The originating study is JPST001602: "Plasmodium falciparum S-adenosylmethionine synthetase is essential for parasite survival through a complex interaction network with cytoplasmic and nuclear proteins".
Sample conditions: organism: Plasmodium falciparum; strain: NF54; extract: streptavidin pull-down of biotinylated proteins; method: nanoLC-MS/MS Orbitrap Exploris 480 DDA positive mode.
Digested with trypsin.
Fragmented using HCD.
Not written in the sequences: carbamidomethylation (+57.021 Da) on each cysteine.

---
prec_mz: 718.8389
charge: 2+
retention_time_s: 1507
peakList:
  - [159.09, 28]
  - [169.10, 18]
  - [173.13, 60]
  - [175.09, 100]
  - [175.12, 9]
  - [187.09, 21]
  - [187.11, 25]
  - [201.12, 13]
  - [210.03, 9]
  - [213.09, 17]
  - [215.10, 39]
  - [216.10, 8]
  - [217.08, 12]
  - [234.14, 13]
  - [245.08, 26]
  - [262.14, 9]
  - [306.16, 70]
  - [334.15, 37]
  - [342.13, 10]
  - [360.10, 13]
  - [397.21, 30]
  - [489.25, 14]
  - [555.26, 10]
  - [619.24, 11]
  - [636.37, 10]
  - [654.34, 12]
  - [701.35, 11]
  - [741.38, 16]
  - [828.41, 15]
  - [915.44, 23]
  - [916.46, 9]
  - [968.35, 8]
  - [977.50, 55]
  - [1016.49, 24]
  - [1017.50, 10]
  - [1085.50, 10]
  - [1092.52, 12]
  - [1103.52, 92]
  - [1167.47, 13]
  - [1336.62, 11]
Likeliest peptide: FWSTSSSGSIYSK - 0.99
Error: +0.9 ppm
Explained intensity: 39%
Bond coverage: 8 of 12
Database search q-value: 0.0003
Annotated peaks:
mz,ion
159.09,W immonium
234.14,y2+
306.16,a2+
334.15,b2+
397.21,y3+
654.34,y6+
741.38,y7+
828.41,y8+
915.44,y9+
1016.49,y10+
1103.52,y11+